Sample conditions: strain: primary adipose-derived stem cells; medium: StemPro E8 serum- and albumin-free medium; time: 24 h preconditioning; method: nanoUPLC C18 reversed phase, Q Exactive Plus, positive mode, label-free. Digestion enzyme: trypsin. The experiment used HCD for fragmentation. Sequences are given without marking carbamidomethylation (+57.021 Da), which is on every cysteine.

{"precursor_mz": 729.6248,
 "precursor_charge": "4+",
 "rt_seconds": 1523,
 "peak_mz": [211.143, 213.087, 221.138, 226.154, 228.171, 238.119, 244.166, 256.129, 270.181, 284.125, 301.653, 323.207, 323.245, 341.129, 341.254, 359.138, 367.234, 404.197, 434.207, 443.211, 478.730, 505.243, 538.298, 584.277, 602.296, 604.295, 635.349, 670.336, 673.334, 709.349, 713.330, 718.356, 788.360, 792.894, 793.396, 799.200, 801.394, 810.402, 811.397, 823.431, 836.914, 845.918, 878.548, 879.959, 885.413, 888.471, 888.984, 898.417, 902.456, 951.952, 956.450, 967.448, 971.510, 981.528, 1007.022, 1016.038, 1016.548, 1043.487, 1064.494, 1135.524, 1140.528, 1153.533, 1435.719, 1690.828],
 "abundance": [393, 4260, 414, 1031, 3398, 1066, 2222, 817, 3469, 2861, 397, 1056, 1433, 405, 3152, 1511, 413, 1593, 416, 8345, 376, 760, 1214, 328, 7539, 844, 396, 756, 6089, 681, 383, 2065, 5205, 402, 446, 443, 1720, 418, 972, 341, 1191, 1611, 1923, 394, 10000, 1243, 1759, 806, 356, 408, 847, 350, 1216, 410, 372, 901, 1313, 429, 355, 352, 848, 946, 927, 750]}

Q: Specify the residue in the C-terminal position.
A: Lysine, K.

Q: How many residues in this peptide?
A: Residue count: 27.

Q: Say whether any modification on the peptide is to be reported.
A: No, none.

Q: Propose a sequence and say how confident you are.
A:
- VKLPPKSQPPEKTEESPSAPDAPTCPK: high

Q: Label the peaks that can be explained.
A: b2-17 at 211.143, internal PD at 213.087, y2-18 at 226.154, b2 at 228.171, internal PSA-18 at 238.119, y2 at 244.166, internal PSA at 256.129, internal APD at 284.125, y5^2 at 301.653, internal PPK at 323.207, b3-18 at 323.245, internal PTC-18 at 341.129, b3 at 341.254, internal PTC at 359.138, b7-17^2 at 367.234, y3 at 404.197, y8-18^2 at 434.207, y8^2 at 443.211, y9^2 at 478.730, y4 at 505.243, internal PPKSQ at 538.298, y5 at 602.296, internal PPKSQP at 635.349, y6 at 673.334, y7 at 788.360, b8 at 878.548, b16-17^2 at 879.959, y8 at 885.413, y9 at 956.450, b18-18^2 at 971.510, b19^2 at 1016.038, b19^2+i at 1016.548, y10 at 1043.487, y11 at 1140.528